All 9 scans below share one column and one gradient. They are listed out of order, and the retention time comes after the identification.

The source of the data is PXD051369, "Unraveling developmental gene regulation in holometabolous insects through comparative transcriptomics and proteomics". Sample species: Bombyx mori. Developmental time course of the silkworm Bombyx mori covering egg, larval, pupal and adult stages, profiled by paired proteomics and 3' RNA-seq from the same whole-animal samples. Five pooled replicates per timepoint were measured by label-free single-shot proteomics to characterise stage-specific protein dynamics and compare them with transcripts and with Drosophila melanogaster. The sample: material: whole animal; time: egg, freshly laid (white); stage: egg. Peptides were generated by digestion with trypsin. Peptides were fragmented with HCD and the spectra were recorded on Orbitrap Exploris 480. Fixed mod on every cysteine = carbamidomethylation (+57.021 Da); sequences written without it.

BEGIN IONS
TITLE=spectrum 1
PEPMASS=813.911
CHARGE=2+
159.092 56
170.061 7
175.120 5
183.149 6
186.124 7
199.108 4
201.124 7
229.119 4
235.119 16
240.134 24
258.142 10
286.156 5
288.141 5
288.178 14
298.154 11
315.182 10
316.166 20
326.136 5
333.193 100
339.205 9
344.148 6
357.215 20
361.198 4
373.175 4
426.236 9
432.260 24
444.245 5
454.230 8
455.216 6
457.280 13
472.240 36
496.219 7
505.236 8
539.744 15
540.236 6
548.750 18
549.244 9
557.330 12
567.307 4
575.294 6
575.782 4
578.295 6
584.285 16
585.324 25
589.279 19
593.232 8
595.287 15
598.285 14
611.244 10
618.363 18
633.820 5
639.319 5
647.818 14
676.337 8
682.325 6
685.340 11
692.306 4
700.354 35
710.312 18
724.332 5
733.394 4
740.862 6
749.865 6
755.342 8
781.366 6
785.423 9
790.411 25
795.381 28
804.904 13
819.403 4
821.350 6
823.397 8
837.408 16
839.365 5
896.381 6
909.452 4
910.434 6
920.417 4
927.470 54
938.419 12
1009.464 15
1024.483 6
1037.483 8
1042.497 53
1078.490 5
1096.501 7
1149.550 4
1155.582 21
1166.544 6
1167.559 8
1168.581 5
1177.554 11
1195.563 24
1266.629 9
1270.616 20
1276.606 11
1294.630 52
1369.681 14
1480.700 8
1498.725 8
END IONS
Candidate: KEVDIN[Deamidated]HGDSVVWK, probability 99%
Annotated peaks: imm(W) at 159.09, EV-CO internal at 201.12, EV internal at 229.12, b2-H2O at 240.13, b2 at 258.14, VW internal at 286.16, y2-H2O at 315.18, y2-NH3 at 316.17, EVD-H2O internal at 326.14, y2 at 333.19, b3-H2O at 339.21, EVD internal at 344.15, b3 at 357.22, y3 at 432.26, a4 at 444.25, b4-H2O at 454.23, b4-NH3 at 455.22, b4 at 472.24, b9²⁺ at 505.24, b10-H2O²⁺ at 539.74, b10-NH3²⁺ at 540.24, b10²⁺ at 548.75, a5 at 557.33, y10²⁺ at 578.30, b5 at 585.32, b11-H2O²⁺ at 589.28, b11²⁺ at 598.29, y5 at 618.36, b12²⁺ at 647.82, y12-H2O²⁺ at 676.34, y12²⁺ at 685.34, b6 at 700.35, y6 at 733.39, b13²⁺ at 740.86, y13²⁺ at 749.87, y7 at 790.41, precursor-H2O²⁺ at 804.90, b7-H2O at 819.40, b7 at 837.41, y8-H2O at 909.45, y8-NH3 at 910.43, y8 at 927.47, b9 at 1009.46, y9-H2O at 1024.48, y9 at 1042.50, b10-H2O at 1078.49, b10 at 1096.50, y10 at 1155.58, a11 at 1167.56, b11-H2O at 1177.55, b11 at 1195.56, a12 at 1266.63, y11 at 1270.62, b12-H2O at 1276.61, b12 at 1294.63, y12 at 1369.68, b13 at 1480.70, y13 at 1498.73
Recorded at 56.1 min

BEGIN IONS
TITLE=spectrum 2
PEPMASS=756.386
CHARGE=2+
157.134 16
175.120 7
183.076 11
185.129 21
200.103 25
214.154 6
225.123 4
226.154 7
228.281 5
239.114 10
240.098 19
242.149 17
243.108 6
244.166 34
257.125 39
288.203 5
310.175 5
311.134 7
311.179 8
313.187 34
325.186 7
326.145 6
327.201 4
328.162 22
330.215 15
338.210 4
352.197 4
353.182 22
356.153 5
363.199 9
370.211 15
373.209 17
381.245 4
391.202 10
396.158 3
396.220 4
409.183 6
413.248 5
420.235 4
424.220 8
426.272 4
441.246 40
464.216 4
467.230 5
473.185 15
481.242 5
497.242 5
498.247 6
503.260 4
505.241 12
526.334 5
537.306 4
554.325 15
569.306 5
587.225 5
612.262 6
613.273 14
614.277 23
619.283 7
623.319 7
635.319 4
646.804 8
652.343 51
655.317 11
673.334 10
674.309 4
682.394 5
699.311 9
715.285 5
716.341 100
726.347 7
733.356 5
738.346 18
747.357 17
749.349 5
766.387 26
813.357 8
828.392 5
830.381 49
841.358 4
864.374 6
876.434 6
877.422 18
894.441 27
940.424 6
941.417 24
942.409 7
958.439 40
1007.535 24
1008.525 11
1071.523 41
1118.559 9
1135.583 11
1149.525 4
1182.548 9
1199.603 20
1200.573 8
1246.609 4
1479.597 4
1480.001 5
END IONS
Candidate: IAQQLQNPNNM[Oxidation]PK, probability 99%
Annotated peaks: a2 at 157.13, b2 at 185.13, AQ internal at 200.10, QL-CO internal at 214.15, y2-H2O at 226.15, QL internal at 242.15, QN internal at 243.11, y2 at 244.17, QQ internal at 257.13, b3 at 313.19, NPN internal at 326.15, y3-CH4SO at 327.20, AQQ internal at 328.16, QQL internal at 370.21, y3 at 391.20, a4 at 413.25, b4-NH3 at 424.22, b4 at 441.25, PNNM[Oxidation] internal at 473.19, y4 at 505.24, a5 at 526.33, b5-NH3 at 537.31, b5 at 554.33, y5 at 619.28, y6-CH4SO at 652.34, b6 at 682.39, y6-NH3 at 699.31, y6 at 716.34, y7-CH4SO at 766.39, y7-NH3 at 813.36, y7 at 830.38, y8-CH4SO at 894.44, y8-NH3 at 941.42, y8 at 958.44, b9 at 1007.54, y9 at 1071.52, y10-CH4SO at 1135.58, y10-NH3 at 1182.55, y10 at 1199.60
Recorded at 37.6 min

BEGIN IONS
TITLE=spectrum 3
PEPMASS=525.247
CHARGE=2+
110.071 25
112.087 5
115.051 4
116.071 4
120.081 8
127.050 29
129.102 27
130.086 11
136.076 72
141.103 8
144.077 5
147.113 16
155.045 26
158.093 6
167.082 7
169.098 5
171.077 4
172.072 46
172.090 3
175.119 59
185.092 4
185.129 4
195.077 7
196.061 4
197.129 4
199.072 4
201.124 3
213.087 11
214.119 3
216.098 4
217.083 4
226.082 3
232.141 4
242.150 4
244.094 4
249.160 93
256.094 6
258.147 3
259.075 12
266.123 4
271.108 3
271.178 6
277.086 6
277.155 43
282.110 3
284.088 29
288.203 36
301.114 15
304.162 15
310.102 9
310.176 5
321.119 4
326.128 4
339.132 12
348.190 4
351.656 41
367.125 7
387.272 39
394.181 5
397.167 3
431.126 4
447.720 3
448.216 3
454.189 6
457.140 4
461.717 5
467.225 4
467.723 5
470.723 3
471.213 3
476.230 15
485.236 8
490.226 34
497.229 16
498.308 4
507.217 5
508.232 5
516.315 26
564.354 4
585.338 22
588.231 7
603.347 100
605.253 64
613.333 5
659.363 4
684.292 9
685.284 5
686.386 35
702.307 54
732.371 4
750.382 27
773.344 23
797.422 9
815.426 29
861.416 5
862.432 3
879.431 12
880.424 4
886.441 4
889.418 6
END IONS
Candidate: YIAPN[Deamidated]GEER, probability 99%
Annotated peaks: imm(R-NH3) at 112.09, imm(Y) at 136.08, y1-NH3 at 158.09, y1 at 175.12, a2 at 249.16, b2 at 277.16, y2 at 304.16, b3 at 348.19, y6²⁺ at 351.66, y4 at 490.23, y5-NH3 at 588.23, y5 at 605.25, y6-H2O at 684.29, y6-NH3 at 685.28, y6 at 702.31, y7 at 773.34
Recorded at 35.3 min

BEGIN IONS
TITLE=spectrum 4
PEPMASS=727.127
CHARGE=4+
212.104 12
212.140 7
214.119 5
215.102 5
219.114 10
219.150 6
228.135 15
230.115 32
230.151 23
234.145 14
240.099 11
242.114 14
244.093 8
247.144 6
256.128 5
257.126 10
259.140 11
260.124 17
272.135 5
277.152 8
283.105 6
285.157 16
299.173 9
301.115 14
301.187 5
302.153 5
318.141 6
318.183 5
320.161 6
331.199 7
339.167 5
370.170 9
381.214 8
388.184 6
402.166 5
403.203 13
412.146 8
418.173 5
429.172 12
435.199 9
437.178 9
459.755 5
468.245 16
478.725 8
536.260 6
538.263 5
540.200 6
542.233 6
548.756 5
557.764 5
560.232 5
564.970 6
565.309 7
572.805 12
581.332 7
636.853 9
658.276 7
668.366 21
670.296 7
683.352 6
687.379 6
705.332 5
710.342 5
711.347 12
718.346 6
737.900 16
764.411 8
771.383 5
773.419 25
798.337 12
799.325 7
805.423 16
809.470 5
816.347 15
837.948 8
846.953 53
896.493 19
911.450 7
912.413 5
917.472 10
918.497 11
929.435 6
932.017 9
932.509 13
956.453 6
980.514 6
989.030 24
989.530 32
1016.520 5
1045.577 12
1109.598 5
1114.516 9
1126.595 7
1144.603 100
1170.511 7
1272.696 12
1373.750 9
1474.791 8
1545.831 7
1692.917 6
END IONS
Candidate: SATQGN[Deamidated]QQINAVFATTKPEIHSLSFSK, probability 95%
Annotated peaks: TQ-H2O internal at 212.10, TK-H2O internal at 212.14, FA internal at 219.11, VF-CO internal at 219.15, IN internal at 228.14, TQ internal at 230.12, TK internal at 230.15, y2 at 234.15, b3-H2O at 242.11, N[Deamidated]Q internal at 244.09, VF internal at 247.14, QQ internal at 257.13, b3 at 260.12, NAV internal at 285.16, INA internal at 299.17, QGN[Deamidated] internal at 301.12, FAT-H2O internal at 302.15, AVF internal at 318.18, FAT internal at 320.16, TTK internal at 331.20, b4-H2O at 370.17, y3 at 381.21, b4 at 388.18, TQGN[Deamidated] internal at 402.17, QGN[Deamidated]Q internal at 429.17, y8²⁺ at 459.76, y4 at 468.25, b6 at 560.23, y15³⁺ at 564.97, y15³⁺ M+1 at 565.31, y10²⁺ at 572.81, y5 at 581.33, y11²⁺ at 636.85, y6 at 668.37, y12²⁺ at 687.38, y13²⁺ at 737.90, y14-H2O²⁺ at 764.41, y14²⁺ at 773.42, b8-H2O at 798.34, b8-NH3 at 799.33, y7 at 805.42, b8 at 816.35, y15-H2O²⁺ at 837.95, y15²⁺ at 846.95, y16²⁺ at 896.49, b9-NH3 at 912.41, y8 at 918.50, b9 at 929.44, y17²⁺ at 932.02, y18-NH3²⁺ at 980.51, y18²⁺ at 989.03, y18²⁺ M+1 at 989.53, y19²⁺ at 1045.58, y20²⁺ at 1109.60, b11 at 1114.52, y10-H2O at 1126.60, y10 at 1144.60, y11 at 1272.70, y12 at 1373.75, y13 at 1474.79, y14 at 1545.83, y15 at 1692.92
Recorded at 89.4 min

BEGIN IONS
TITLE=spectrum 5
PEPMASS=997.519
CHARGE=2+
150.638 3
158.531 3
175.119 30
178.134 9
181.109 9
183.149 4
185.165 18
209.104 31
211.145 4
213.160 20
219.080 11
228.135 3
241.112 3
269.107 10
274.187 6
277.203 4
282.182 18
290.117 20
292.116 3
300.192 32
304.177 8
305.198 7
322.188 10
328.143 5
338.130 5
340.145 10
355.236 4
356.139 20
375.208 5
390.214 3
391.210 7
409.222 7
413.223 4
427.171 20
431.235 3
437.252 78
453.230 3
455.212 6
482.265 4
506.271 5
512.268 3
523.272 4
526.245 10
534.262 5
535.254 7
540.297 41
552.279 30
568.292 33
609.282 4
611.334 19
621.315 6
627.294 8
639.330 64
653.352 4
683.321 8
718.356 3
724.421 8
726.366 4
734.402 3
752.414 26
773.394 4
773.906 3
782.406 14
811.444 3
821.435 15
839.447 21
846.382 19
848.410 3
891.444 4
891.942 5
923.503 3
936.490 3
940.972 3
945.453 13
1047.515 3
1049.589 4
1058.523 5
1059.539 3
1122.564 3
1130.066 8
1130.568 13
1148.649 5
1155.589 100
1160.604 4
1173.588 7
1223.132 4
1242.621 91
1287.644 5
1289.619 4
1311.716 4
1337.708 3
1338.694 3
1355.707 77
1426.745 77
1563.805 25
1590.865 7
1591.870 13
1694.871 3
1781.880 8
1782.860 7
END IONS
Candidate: IVSMHALSPIVYMN[Deamidated]YVR, probability 99%
Annotated peaks: y1 at 175.12, HA-CO internal at 181.11, PI-CO internal at 183.15, a2 at 185.17, HA internal at 209.10, PI internal at 211.15, b2 at 213.16, SM internal at 219.08, MH-CO internal at 241.11, MH internal at 269.11, y2 at 274.19, b3-H2O at 282.18, b3 at 300.19, HAL internal at 322.19, SMH-H2O internal at 338.13, MHA internal at 340.15, SMH internal at 356.14, HALS internal at 409.22, b4-H2O at 413.22, b4 at 431.24, y3 at 437.25, MHAL internal at 453.23, y4-NH3 at 535.25, a5 at 540.30, y4 at 552.28, b5 at 568.29, a6 at 611.33, b6-H2O at 621.32, b6 at 639.33, y5 at 683.32, a7 at 724.42, b7-H2O at 734.40, b7 at 752.41, y13-H2O²⁺ at 773.39, y13²⁺ at 782.41, b8-H2O at 821.44, b8 at 839.45, y6 at 846.38, y15²⁺ at 891.44, y15²⁺ M+1 at 891.94, b9 at 936.49, y16²⁺ at 940.97, y7 at 945.45, b10 at 1049.59, b11 at 1148.65, y9 at 1155.59, y10 at 1242.62, b12 at 1311.72, y11-H2O at 1337.71, y11 at 1355.71, y12 at 1426.75, y13 at 1563.81, y15 at 1781.88
Recorded at 102.8 min

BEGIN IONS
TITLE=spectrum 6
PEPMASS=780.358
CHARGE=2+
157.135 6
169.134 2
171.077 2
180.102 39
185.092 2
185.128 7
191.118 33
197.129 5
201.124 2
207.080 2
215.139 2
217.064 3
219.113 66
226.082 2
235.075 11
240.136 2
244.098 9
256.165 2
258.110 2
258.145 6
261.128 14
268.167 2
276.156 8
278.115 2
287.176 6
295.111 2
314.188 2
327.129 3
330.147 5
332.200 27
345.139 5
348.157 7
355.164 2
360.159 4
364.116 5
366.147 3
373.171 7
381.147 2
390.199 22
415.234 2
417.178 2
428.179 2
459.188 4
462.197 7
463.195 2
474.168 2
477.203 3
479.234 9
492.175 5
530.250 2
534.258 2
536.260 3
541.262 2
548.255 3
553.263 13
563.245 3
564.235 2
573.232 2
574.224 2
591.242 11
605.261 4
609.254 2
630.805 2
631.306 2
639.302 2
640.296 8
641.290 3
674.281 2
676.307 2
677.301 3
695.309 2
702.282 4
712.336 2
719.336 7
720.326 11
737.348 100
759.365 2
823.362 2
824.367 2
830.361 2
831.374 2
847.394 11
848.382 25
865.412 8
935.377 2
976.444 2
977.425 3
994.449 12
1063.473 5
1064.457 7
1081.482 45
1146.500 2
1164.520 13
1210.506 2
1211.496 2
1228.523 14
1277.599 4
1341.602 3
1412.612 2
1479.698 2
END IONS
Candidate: FALM[Oxidation]SEQPSYNEK, probability 99%
Annotated peaks: AL-CO internal at 157.14, PS internal at 185.09, AL internal at 185.13, a2 at 191.12, M[Oxidation]S-CO internal at 207.08, M[Oxidation]S-H2O internal at 217.06, b2 at 219.11, M[Oxidation]S internal at 235.08, EQ internal at 258.11, y2-H2O at 258.15, LM[Oxidation] internal at 261.13, y2 at 276.16, YN internal at 278.12, b3-H2O at 314.19, SEQ-H2O internal at 327.13, LM[Oxidation]S-H2O internal at 330.15, b3 at 332.20, SEQ internal at 345.14, LM[Oxidation]S internal at 348.16, EQP internal at 355.16, M[Oxidation]SE internal at 364.12, y3-NH3 at 373.17, y3 at 390.20, b4-CH4SO at 415.23, PSYN internal at 462.20, LM[Oxidation]SE internal at 477.20, b4 at 479.23, M[Oxidation]SEQ internal at 492.18, b5-H2O at 548.26, y4 at 553.26, PSYNE internal at 591.24, b6-CH4SO at 631.31, y5 at 640.30, b6-H2O at 677.30, b6 at 695.31, y6-H2O at 719.34, y6-NH3 at 720.33, y6 at 737.35, b7-CH4SO at 759.37, b7 at 823.36, y7-H2O at 847.39, y7-NH3 at 848.38, y7 at 865.41, y8-H2O at 976.44, y8-NH3 at 977.43, y8 at 994.45, y9-H2O at 1063.47, y9-NH3 at 1064.46, y9 at 1081.48, y10-CH4SO at 1164.52, y10-H2O at 1210.51, y10-NH3 at 1211.50, y10 at 1228.52, y11-CH4SO at 1277.60, y11 at 1341.60
Recorded at 59.8 min

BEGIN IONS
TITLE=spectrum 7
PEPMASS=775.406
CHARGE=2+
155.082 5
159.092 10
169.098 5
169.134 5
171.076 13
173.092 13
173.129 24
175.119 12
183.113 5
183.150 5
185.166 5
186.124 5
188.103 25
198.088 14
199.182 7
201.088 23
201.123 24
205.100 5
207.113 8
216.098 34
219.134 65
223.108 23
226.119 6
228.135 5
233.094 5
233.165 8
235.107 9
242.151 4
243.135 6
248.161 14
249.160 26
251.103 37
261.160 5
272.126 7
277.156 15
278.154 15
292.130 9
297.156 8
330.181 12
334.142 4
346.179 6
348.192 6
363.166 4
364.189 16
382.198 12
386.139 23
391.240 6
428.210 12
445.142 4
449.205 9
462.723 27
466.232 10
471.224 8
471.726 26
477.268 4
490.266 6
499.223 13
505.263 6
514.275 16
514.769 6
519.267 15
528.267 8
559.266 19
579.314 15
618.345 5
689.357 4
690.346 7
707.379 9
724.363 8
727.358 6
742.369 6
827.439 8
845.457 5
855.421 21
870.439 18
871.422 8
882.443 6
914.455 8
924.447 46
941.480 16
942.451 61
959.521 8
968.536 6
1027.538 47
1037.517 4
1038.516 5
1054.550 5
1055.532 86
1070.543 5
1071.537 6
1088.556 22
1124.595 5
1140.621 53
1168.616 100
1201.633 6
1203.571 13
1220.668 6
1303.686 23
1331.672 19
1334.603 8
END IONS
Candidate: AEAMRPAQSILYSL, probability 99%
Annotated peaks: PA internal at 169.10, a2 at 173.09, QS-CO internal at 188.10, QS-H2O internal at 198.09, b2 at 201.09, y2-H2O at 201.12, QS internal at 216.10, y2 at 219.13, YS-CO internal at 223.11, YS-H2O internal at 233.09, LY-CO internal at 249.16, YS internal at 251.10, b3 at 272.13, LY internal at 277.16, PAQ internal at 297.16, y3-H2O at 364.19, y3 at 382.20, b8²⁺ at 428.21, b9-H2O²⁺ at 462.72, b9²⁺ at 471.73, y4-H2O at 477.27, b10-H2O²⁺ at 519.27, b10²⁺ at 528.27, b5 at 559.27, b7 at 727.36, b8 at 855.42, a9 at 914.46, b9-H2O at 924.45, b9 at 942.45, a10 at 1027.54, b10-H2O at 1037.52, b10-NH3 at 1038.52, b10 at 1055.53, a11 at 1140.62, b11 at 1168.62, a12 at 1303.69, b12 at 1331.67
Recorded at 101.1 min

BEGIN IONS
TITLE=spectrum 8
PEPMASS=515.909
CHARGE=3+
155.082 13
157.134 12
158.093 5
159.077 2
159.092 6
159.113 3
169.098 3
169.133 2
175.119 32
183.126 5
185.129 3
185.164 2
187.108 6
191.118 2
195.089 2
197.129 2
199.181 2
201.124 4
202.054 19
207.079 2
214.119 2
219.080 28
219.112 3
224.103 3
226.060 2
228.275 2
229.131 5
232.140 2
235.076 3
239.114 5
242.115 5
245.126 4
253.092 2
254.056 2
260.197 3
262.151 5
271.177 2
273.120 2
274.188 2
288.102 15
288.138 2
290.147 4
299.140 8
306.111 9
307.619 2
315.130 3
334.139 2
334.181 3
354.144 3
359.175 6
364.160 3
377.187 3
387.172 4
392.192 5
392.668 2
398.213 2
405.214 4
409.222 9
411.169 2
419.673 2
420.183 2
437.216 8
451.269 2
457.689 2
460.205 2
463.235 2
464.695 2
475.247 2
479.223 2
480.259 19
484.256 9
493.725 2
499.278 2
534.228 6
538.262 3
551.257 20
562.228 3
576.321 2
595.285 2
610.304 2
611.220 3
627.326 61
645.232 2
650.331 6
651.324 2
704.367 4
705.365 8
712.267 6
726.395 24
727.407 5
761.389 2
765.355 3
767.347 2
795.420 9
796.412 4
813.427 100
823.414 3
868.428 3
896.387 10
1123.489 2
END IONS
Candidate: AITHDGWDVNFDR, probability 99%
Annotated peaks: a2 at 157.13, y1-NH3 at 158.09, imm(W) at 159.09, y1 at 175.12, b2 at 185.13, y3²⁺ at 219.11, y2-NH3 at 273.12, y2 at 290.15, y3 at 437.22, y4-NH3 at 534.23, b5 at 538.26, y4 at 551.26, b6 at 595.29, y5 at 650.33, y6 at 765.36, b8 at 896.39, y9 at 1123.49
Recorded at 73.1 min

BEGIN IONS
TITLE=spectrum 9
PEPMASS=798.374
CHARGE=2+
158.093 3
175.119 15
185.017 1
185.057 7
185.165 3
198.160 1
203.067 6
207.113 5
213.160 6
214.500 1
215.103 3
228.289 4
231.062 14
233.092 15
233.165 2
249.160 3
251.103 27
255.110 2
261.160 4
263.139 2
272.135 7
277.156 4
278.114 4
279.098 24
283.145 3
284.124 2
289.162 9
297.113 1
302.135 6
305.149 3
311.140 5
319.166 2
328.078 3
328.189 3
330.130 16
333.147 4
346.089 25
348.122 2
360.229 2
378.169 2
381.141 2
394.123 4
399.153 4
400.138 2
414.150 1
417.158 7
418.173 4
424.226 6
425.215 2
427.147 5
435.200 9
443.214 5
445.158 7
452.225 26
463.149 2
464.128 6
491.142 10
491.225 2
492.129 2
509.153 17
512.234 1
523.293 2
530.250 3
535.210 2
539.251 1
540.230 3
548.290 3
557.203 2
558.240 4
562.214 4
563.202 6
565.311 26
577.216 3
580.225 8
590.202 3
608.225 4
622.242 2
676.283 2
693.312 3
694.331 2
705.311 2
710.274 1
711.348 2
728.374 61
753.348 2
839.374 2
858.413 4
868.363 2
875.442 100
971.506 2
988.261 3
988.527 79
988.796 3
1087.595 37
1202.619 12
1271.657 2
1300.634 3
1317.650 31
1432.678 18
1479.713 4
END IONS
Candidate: YDN[Deamidated]DVLFYIYNR, probability 99%
Annotated peaks: y1-NH3 at 158.09, y1 at 175.12, VL-CO internal at 185.17, DN[Deamidated]-CO internal at 203.07, VL internal at 213.16, DV internal at 215.10, DN[Deamidated] internal at 231.06, LF-CO internal at 233.17, YI-CO internal at 249.16, a2 at 251.10, LF internal at 261.16, y2-NH3 at 272.14, YI internal at 277.16, YN internal at 278.11, b2 at 279.10, FY-CO internal at 283.15, y2 at 289.16, FY internal at 311.14, DVL internal at 328.19, N[Deamidated]DV internal at 330.13, DN[Deamidated]D internal at 346.09, VLF internal at 360.23, b3 at 394.12, LFY internal at 424.23, y3-NH3 at 435.20, N[Deamidated]DVL internal at 443.21, DN[Deamidated]DV internal at 445.16, y3 at 452.23, b4-H2O at 491.14, b4-NH3 at 492.13, b4 at 509.15, VLFY internal at 523.29, y4-NH3 at 548.29, y4 at 565.31, a5 at 580.23, b5 at 608.23, y5-NH3 at 711.35, y5 at 728.37, y6-NH3 at 858.41, y6 at 875.44, y7-NH3 at 971.51, y7 at 988.53, y8 at 1087.60, y9 at 1202.62, y10-NH3 at 1300.63, y10 at 1317.65, y11 at 1432.68
Recorded at 106.0 min